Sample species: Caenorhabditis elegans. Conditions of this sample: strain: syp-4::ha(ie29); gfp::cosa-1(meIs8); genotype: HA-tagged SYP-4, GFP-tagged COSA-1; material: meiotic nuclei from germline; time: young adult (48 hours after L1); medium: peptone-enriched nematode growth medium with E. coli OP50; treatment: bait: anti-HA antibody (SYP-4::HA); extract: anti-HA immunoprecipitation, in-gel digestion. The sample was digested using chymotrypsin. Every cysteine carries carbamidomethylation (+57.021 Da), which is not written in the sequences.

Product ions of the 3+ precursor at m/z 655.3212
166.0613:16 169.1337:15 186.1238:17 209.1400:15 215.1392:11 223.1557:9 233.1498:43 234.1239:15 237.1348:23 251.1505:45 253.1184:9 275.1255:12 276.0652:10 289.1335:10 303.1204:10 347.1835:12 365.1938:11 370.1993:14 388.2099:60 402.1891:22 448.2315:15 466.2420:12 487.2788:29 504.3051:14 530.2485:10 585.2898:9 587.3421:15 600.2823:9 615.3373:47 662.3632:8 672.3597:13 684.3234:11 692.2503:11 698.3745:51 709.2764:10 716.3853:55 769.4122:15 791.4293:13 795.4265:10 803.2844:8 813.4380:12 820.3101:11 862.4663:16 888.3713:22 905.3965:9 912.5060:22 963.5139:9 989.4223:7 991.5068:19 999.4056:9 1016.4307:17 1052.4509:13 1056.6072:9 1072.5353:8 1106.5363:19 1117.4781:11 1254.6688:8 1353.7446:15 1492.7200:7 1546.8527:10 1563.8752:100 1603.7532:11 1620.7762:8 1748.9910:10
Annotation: b3 = 388.2099 | b6 = 716.3853 | b6-H2O = 698.3745 | b5 = 615.3373 | b2 = 251.1505 | y2 = 233.1498 | b4 = 487.2788 | b8 = 912.5060 | a5 = 587.3421 | b3-H2O = 370.1993 | y8 = 1052.4509 | b7 = 813.4380 | int HVQT = 466.2420 | y2-H2O = 215.1392 | int HVQ = 365.1938 | b13 = 1603.7532 | b7-H2O = 795.4265 | a2 = 223.1557 | int PVCKD = 600.2823 | b9 = 1072.5353
ID: IHHVQTPVCKDCQQTL, 0.99
Formula: C82H134N26O26S2 | Calculated mass: 1962.9404 Da | Mass error: +0.7 ppm | Matched intensity: 43% | Bond coverage: 10 of 15 | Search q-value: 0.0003 | From protein: Vitellogenin-6 (vit-6, P18948) | Precursor neutral mass: 1962.942 Da | Stretches of unproven order: I1-H2, K10-Q13, T15-L16